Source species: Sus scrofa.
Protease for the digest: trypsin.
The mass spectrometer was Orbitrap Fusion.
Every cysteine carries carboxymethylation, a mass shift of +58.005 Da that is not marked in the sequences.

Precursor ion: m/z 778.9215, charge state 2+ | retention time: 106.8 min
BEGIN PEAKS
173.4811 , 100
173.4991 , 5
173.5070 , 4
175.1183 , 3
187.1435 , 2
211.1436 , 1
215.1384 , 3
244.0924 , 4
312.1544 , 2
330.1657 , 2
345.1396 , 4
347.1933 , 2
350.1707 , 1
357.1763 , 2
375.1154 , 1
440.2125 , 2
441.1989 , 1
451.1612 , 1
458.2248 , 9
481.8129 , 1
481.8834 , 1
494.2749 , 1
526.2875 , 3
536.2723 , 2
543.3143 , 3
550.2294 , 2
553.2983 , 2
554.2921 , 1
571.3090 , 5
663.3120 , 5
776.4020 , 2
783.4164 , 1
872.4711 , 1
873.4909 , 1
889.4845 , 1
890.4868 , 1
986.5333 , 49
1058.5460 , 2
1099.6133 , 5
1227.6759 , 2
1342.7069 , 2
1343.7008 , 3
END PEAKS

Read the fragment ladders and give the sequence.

The precursor ion (m/z 778.9215, charge 2+) has a neutral mass of 1555.828 Da.

y ladder (C-terminus first), start = water + proton (19.018):
y1 175.1183: +156.1005 = R
y3 451.1612: +276.0429 = a gap consistent with C(+58.01) + D
y4 550.2294: +99.0682 = V
y5 663.3120: +113.0826 = L/I
y6 776.4020: +113.0900 = L/I
y7 889.4845: +113.0825 = L/I
y8 986.5333: +97.0488 = P
y9 1099.6133: +113.0800 = L/I
y10 1227.6759: +128.0626 = Q
y11 1342.7069: +115.0310 = D
Going from the last y ion to the whole peptide (MH+): 214.13 = a gap consistent with L/I + T

The b series goes from the N-terminus, and its starting value is a proton (1.007):
b2 215.1384: +214.1311 = a gap consistent with L/I + T
b3 330.1657: +115.0273 = D
b4 458.2248: +128.0591 = Q
b5 571.3090: +113.0842 = L/I

Sequence with mass gaps: [214.1311]DQLPLLLV[276.0429]R. Each L may be isoleucine.

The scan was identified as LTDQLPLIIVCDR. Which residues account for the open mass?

214.1311 = LT (calculated 214.132)
276.0429 = C(+58.01)D (calculated 276.042)
Calculated mass 1555.828 Da; observed 1555.828 Da.

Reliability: confident
Peaks accounted for: {"y1": 175.1183, "a2": 187.1435, "int LP": 211.1436, "b2": 215.1384, "int DQ": 244.0924, "b3-H2O": 312.1544, "b3": 330.1657, "int TDQ": 345.1396, "int DQL": 357.1763, "b4-H2O": 440.2125, "b4-NH3": 441.1989, "y3": 451.1612, "b4": 458.2248, "a5": 543.3143, "y4": 550.2294, "b5-H2O": 553.2983, "b5": 571.3090, "y5": 663.3120, "y6": 776.4020, "y7": 889.4845, "y7 isotope": 890.4868, "y8": 986.5333, "y9": 1099.6133, "y10": 1227.6759, "y11": 1342.7069, "y11 isotope": 1343.7008}